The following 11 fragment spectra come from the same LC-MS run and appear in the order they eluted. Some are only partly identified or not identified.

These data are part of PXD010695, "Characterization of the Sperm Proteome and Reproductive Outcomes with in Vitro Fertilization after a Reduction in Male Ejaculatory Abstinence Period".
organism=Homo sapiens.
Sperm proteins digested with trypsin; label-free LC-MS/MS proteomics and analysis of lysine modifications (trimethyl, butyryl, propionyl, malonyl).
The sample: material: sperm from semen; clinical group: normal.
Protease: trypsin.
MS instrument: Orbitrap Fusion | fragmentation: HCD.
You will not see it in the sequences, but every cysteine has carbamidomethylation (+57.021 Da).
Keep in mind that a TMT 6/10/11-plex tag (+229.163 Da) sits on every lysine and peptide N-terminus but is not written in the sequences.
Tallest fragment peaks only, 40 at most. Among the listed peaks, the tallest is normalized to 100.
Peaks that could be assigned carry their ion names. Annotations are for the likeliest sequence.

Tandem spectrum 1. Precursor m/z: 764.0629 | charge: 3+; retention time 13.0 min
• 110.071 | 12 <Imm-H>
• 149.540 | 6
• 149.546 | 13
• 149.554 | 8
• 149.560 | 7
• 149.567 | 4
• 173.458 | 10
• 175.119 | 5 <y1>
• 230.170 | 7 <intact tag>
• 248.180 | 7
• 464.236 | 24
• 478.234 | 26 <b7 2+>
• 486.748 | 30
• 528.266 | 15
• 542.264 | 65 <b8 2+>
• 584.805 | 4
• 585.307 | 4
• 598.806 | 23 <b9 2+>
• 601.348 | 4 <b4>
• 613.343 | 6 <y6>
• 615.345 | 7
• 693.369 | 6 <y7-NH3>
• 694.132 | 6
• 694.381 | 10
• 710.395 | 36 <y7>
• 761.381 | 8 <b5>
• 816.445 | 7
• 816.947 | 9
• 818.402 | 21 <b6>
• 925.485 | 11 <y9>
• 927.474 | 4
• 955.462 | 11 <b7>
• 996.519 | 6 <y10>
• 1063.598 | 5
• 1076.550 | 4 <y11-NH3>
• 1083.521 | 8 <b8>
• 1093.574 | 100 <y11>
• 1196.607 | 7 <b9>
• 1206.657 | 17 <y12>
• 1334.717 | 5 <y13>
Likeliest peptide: ATQACGHQLPASQPPAAQAR as its M+1 isotope (99%)
Elemental formula: C93[13C]4H158N31[15N]O30S
Matched intensity: 69%
Order taken from the database: A1-A4, S12-Q13, P15-A19

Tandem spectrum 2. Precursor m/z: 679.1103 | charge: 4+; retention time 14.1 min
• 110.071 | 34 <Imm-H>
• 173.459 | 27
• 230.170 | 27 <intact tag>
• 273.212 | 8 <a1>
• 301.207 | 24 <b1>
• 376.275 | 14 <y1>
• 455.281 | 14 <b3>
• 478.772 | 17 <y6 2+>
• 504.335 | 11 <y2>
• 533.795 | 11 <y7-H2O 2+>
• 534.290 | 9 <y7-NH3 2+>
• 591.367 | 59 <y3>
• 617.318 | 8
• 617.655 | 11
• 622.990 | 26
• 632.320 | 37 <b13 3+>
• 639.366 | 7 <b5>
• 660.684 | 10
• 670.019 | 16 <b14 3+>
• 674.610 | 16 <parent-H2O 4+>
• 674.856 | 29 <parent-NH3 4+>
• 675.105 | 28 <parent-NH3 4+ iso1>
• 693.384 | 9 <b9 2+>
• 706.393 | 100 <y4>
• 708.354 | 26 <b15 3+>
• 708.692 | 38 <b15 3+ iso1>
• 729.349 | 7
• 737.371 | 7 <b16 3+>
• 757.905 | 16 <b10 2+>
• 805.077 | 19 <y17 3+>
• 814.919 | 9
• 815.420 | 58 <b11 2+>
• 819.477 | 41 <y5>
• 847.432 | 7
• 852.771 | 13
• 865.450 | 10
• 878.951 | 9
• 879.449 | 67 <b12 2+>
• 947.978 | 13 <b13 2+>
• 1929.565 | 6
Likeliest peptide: APGPSTCQKEN[+0.9840]QHLDSQK (90%); APGPSTCQKENQ[+0.9840]HLDSQK (5%)
Elemental formula: C106[13C]12H192N29[15N]3O38S
Matched intensity: 84%
Order taken from the database: P2-G3, P4-S5, T6-K9

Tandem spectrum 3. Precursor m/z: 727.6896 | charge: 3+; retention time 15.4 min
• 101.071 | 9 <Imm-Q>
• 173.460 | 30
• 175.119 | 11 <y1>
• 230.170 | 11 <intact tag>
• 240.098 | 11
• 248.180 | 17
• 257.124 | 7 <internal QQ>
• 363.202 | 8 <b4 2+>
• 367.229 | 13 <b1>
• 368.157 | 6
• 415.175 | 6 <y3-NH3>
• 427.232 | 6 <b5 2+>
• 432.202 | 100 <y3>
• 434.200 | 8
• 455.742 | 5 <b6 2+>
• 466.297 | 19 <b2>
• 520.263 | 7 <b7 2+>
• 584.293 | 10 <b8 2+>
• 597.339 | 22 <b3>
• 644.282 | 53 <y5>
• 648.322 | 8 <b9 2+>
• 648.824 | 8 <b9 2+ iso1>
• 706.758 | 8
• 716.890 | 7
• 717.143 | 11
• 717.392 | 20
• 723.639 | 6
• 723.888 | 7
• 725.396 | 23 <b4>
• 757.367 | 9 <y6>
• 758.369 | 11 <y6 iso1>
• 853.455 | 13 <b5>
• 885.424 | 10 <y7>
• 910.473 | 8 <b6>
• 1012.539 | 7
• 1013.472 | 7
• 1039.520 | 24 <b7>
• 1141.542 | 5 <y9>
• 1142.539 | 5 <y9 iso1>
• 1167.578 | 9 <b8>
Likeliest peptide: HVMQQGEQQQIPDPCR as its M+1 isotope (99%)
Elemental formula: C87[13C]4H147N28[15N]O29S2
Matched intensity: 74%
Order taken from the database: P12-D13, P14-C15

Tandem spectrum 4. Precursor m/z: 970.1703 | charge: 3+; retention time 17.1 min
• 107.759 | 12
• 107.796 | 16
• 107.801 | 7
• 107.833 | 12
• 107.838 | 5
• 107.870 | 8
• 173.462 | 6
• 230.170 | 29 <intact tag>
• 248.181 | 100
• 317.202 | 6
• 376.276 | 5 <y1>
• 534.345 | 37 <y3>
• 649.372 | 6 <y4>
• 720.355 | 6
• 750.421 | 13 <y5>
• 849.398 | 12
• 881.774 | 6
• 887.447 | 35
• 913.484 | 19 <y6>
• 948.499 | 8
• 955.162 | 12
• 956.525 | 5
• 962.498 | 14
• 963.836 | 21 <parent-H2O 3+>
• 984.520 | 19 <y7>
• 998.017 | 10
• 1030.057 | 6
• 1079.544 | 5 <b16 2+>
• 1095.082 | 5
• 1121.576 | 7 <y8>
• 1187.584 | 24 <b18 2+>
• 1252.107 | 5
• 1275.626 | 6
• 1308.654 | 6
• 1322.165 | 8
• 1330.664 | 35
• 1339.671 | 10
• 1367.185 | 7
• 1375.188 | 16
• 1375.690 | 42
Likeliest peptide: TKSCSGVEFSTSGHAYTDTGK as its M+1 isotope (90%)
Elemental formula: C116[13C]12H202N29[15N]3O42S
Matched intensity: 30%
Order taken from the database: T1-G13, T19-G20

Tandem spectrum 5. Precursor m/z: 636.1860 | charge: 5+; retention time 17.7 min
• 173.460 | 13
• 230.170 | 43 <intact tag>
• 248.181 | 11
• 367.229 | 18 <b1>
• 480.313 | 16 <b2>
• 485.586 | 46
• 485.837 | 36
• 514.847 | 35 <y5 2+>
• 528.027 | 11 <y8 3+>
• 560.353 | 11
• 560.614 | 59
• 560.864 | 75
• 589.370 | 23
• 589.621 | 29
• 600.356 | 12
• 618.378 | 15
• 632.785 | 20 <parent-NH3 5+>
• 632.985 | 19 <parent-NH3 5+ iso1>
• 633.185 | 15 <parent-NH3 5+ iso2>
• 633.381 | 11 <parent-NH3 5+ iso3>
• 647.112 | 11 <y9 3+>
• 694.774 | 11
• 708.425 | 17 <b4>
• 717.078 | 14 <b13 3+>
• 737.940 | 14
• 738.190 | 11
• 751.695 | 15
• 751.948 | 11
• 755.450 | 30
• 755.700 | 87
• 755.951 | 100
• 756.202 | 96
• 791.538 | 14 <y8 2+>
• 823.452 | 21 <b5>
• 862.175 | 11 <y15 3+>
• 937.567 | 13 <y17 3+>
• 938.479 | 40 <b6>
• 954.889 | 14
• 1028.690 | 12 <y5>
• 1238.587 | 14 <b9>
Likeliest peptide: HLLDDN[+0.9840]GQDKPVKPPTKK (98%)
Elemental formula: C129[13C]20H247N30[15N]5O39
Matched intensity: 33%
Order taken from the database: G7-D9, P11-K13, P14-K18

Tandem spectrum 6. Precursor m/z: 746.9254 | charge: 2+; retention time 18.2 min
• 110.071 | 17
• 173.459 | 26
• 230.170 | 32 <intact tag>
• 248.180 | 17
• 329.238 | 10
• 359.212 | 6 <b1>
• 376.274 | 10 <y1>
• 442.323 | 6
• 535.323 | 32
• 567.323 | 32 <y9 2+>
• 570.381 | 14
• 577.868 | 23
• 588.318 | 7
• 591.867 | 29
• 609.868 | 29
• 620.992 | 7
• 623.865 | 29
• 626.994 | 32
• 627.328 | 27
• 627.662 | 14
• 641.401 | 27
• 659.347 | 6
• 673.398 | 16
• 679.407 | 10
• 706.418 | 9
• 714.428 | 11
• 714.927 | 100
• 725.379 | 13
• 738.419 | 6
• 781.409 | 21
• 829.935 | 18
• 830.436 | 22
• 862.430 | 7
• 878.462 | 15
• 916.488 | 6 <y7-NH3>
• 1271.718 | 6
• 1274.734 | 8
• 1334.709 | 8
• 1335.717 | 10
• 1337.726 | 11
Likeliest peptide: EISDAVGQSK as its M+1 isotope (20%); EQTSVSGAQK (15%)

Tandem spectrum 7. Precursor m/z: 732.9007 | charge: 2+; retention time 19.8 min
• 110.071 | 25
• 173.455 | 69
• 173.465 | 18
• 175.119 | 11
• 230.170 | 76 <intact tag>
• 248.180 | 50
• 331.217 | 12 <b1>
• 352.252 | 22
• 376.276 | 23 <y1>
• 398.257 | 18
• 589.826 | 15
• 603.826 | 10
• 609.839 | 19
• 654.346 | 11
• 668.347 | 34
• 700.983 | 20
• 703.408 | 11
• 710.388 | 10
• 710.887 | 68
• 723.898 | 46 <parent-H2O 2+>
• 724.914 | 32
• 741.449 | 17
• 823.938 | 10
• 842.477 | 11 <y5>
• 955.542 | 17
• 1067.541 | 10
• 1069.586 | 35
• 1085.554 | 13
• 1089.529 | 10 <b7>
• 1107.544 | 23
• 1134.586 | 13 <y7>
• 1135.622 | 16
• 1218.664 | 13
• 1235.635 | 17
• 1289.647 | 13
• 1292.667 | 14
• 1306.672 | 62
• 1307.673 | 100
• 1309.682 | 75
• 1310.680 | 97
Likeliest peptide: TYETTLEK + a sodium ion in place of a proton (+21.982 Da) (site open) (35%)

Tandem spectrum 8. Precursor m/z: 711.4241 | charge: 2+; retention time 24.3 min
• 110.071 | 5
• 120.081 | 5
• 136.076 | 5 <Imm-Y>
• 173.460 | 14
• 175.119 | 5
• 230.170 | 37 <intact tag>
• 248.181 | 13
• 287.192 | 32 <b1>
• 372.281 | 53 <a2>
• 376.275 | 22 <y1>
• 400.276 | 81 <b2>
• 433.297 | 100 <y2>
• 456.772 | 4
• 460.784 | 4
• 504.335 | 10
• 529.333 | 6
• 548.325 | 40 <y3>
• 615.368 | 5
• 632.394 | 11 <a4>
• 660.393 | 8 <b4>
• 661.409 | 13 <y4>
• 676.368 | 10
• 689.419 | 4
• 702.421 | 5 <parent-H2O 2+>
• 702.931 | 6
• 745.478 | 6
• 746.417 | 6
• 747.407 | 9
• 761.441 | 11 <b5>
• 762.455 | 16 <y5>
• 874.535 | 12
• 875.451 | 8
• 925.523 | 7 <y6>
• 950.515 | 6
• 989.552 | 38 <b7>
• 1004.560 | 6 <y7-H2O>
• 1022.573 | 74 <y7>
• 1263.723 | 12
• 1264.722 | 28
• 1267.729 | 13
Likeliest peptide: GIPYTLN[+0.9840]GK (99%)
Elemental formula: C60[13C]8H110N12[15N]2O18
Matched intensity: 74%
Order taken from the database: none

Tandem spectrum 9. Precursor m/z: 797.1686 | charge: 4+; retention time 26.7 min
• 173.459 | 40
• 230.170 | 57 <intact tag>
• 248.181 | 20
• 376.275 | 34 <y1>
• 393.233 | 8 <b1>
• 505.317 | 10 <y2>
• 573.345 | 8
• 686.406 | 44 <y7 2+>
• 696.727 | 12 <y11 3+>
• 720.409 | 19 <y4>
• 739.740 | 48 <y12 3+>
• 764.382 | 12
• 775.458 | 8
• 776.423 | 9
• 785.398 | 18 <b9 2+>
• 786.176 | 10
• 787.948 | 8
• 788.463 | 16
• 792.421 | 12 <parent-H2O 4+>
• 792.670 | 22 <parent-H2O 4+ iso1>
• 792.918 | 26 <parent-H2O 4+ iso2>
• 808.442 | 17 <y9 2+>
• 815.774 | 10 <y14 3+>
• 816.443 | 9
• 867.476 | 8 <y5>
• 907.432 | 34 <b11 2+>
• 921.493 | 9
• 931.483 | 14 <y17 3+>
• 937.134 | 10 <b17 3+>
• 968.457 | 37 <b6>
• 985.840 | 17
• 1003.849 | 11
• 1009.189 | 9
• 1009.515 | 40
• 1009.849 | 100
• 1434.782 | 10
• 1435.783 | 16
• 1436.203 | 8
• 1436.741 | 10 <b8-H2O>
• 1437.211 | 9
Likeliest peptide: YSMELDEKDEDKFFSQEK as its M+1 isotope (99%)
Elemental formula: C131[13C]16H226N26[15N]4O45S
Matched intensity: 55%
Order taken from the database: S2-E4, L5-D6, K8-D9, E10-D11, K12-F13, S15-Q16

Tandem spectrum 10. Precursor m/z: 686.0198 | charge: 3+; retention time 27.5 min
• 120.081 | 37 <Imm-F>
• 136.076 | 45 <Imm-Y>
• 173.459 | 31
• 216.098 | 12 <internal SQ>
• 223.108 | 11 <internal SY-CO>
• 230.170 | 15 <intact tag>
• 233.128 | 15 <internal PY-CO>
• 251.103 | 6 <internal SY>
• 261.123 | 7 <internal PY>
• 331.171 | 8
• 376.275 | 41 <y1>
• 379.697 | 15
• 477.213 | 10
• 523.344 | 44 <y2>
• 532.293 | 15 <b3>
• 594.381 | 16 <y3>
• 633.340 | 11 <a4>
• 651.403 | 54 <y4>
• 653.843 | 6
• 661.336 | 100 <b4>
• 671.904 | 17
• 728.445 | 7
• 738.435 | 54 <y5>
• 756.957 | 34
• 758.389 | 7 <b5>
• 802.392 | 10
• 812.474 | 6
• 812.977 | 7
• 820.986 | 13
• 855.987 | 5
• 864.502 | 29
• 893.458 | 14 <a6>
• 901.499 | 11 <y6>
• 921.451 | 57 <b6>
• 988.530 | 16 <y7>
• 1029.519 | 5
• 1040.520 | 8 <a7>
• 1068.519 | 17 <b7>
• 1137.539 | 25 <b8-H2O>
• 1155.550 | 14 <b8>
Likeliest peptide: SSQEPYFSYSGAFK (99%)
Elemental formula: C90[13C]8H140N18[15N]2O28
Matched intensity: 76%
Order taken from the database: S1-Q3

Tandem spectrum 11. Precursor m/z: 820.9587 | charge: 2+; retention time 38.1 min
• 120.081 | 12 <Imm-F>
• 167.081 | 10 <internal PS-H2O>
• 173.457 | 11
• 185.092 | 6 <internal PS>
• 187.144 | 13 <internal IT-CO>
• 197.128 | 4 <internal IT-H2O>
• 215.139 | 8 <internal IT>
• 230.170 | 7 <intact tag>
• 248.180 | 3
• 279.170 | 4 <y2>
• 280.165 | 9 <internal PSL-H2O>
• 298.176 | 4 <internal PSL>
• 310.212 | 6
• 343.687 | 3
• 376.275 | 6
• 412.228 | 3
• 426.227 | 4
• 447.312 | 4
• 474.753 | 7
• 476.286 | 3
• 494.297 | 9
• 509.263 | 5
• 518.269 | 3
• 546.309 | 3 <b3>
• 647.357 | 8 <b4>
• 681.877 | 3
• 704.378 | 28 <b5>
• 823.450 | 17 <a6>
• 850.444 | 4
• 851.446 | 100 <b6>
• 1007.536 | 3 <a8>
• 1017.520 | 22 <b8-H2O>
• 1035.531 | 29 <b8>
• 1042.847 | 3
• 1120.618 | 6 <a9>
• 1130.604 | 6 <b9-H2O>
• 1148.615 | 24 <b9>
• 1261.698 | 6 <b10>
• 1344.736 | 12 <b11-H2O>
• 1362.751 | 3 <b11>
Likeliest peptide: SQTTGFPSLITIF (99%)
Elemental formula: C74[13C]4H122N15[15N]O22
Matched intensity: 82%
Order taken from the database: S1-T3, P7-S8, I12-F13